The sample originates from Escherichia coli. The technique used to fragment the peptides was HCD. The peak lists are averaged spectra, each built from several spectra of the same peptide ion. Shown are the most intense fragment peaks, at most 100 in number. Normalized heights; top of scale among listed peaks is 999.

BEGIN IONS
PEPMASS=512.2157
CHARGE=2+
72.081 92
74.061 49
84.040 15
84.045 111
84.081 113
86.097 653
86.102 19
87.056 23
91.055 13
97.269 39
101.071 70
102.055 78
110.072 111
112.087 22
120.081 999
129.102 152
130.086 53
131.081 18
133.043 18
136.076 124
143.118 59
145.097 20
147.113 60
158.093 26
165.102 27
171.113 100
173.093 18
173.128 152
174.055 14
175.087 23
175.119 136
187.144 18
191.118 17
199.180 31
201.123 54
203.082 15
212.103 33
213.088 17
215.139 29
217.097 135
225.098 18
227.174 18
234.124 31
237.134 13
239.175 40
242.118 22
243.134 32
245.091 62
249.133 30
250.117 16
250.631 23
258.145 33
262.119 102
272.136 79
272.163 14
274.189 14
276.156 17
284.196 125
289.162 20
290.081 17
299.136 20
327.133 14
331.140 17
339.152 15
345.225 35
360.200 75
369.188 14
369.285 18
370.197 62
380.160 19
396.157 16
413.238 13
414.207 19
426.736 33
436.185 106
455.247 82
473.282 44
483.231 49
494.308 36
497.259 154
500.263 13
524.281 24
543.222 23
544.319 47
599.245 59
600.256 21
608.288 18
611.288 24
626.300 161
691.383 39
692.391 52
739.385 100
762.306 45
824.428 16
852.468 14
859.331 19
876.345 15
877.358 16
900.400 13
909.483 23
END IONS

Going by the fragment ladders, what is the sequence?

Neutral mass 1022.417 Da (precursor m/z 512.2157, 2+).

The y ions, taken from the C-terminus, build up from water plus a proton (19.018):
y1 147.113: +128.095 = K
y2 276.156: +129.043 = E
y? 436.185: +160.029 = a gap that may be C + G (this step gives no order)
y? 599.245: +163.060 = Y
y? 762.306: +163.061 = Y
y? 876.345: +114.039 = N
From the final y ion to the whole peptide (MH+): 147.08 = F

The steps fix FNYY[gap 160.029]EK, where a mass stands for residues that they leave open.

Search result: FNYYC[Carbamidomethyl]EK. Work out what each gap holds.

- C[Carbamidomethyl]: calculated 160.031, observed 160.029
Its calculated mass is 1022.417 Da, and the precursor gives 1022.417.

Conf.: almost certain, 99%
Ions assigned:
immonium F: 120.08
y1-H2O: 129.10
immonium Y: 136.08
immonium K-NH3: 84.08
immonium E-H2O: 84.05
y3: 436.19
b2: 262.12
immonium E: 102.06
b2-NH3: 245.09
y1: 147.11
y4: 599.25
y1-NH3: 130.09
y5: 762.31
y2-H2O: 258.15
a2: 234.12
immonium N: 87.06
y4 iso1: 600.26
b6-H2O: 859.33
immonium C(cam): 133.04
y2: 276.16
y6 iso1: 877.36
y6: 876.35